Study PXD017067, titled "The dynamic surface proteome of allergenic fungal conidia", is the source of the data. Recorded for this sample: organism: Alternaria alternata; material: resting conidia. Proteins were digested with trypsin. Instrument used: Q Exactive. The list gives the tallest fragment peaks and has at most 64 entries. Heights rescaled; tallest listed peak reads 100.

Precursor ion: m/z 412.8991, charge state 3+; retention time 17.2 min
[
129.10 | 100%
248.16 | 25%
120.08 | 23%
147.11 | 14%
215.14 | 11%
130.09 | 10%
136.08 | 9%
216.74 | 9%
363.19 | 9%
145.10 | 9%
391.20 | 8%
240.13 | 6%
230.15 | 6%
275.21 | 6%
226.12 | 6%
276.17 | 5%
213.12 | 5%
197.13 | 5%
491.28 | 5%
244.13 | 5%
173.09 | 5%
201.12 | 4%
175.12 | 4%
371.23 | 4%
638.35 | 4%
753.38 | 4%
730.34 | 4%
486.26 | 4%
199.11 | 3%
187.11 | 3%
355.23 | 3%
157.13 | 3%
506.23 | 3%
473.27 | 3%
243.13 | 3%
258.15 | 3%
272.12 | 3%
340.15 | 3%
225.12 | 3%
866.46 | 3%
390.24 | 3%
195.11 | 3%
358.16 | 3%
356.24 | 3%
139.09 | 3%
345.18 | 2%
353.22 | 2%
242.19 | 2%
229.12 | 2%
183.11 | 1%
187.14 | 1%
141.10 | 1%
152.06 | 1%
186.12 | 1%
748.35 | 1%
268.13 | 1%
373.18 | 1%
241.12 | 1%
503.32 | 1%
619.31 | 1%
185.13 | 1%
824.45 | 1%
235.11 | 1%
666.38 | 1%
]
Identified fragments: 120.08: immonium F; 129.10: y1-H2O; 130.09: y1-NH3; 147.11: y1; 173.09: y3-H2O++; 230.15: y2-H2O; 242.19: b2; 248.16: y2; 340.15: internal ELD-H2O; 345.18: y3-H2O; 353.22: b3-H2O; 358.16: internal ELD; 363.19: y3; 371.23: b3; 391.20: internal DFK; 473.27: y4-H2O; 486.26: internal KELD; 491.28: y4; 506.23: internal DFKD; 638.35: y5; 753.38: y6; 866.46: y7
Top candidate: IKELDFKDTK
Estimated confidence: secure
Elemental formula: C56H93N13O18
Theoretical neutral mass: 1235.6762 Da
Error: -0.6 ppm
Share of listed intensity explained: 62%
Precursor neutral mass: 1235.675 Da
Likely also present: TAIEGTYIDKK (3+, m/z 413.56): 275.21: y2; 390.24: y3; 503.32: y4; 666.38: y5; 824.45: y7